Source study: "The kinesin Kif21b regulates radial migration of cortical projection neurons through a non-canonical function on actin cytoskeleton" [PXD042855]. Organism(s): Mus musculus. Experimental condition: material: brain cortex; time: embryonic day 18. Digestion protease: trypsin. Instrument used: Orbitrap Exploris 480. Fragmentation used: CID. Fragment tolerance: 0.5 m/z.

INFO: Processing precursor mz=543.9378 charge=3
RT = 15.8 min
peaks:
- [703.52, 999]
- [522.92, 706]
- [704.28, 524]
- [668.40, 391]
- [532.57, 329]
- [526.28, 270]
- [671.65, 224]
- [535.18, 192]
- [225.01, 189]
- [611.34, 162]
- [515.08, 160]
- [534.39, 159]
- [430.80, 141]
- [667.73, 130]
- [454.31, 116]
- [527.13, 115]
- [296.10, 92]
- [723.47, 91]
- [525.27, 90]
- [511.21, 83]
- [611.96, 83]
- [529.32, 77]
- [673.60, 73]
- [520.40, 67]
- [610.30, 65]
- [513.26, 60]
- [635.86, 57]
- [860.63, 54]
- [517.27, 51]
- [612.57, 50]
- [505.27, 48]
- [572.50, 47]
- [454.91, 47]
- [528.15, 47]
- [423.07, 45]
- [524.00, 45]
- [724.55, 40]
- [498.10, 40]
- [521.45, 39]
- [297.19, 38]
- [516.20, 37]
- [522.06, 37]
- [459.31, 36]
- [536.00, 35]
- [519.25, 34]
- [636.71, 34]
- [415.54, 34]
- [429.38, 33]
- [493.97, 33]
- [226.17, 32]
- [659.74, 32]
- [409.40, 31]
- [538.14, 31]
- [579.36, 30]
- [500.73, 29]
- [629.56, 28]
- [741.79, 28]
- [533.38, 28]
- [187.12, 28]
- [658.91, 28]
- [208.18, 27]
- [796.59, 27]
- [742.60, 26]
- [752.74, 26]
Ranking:
* SHAIFTIHLC[Carbamidomethyl]QM[Oxidation]R - 0.99
Precursor mass error: +0.0 ppm; Cleavages seen: 7 of 12; Taxon: Mus musculus; Observed mass: 1628.792 Da
Annotation: 610.30 y4+, 723.47 y5+ +L, 430.80 y6++ +H, 611.34 y9++ +FTI, 667.73 y10++ +I, 703.52 y11++ +A, 515.08 y12+++ +H, 225.01 b2+ +SH, 296.10 b3+ +A, 454.31 b8++, 511.21 b9++ +L, 724.55 y5+ isotope